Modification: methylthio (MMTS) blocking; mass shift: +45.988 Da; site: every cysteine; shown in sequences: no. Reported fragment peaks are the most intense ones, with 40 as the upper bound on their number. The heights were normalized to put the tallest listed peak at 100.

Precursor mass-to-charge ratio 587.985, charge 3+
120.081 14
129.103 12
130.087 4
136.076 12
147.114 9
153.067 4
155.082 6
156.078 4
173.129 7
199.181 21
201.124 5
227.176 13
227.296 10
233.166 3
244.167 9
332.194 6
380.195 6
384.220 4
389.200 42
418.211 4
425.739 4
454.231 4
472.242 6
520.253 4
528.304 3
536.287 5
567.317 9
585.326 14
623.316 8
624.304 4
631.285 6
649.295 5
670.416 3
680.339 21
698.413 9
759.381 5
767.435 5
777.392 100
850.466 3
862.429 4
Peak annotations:
y8: 777.39
y8 2+: 389.20
a2: 199.18
y7: 680.34
b6: 585.33
imm(F): 120.08
b2: 227.18
y1-H2O: 129.10
y1: 147.11
b6-H2O: 567.32
b7: 698.41
y6: 623.32
int. IS-CO: 173.13
y3: 332.19
y8-H2O 2+: 380.20
int. PG: 155.08
int. IS: 201.12
y5: 536.29
y8-H2O: 759.38
b8-H2O: 767.44
y1-NH3: 130.09
b5: 528.30
a7: 670.42
First choice: LLEATGISTVPGSGFGQK
Confidence: 99%
PTMs: none | Monoisotopic mass: 1760.9309 Da | Explained intensity: 78% | Cleavages seen: 10 of 17 | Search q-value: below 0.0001 | Residues the ladder does not order: E3-T5, S8-V10, G14-F15, G16-Q17

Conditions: Organism of origin: Arabidopsis thaliana. Experimental condition: strain: Col-0; material: seedlings, 7-day-old; extract: streptavidin pull-down of biotinylated proteins, on-bead trypsin digest. Proteins were proteolysed with trypsin. Instrument: Orbitrap Exploris 480 (fragmentation by HCD).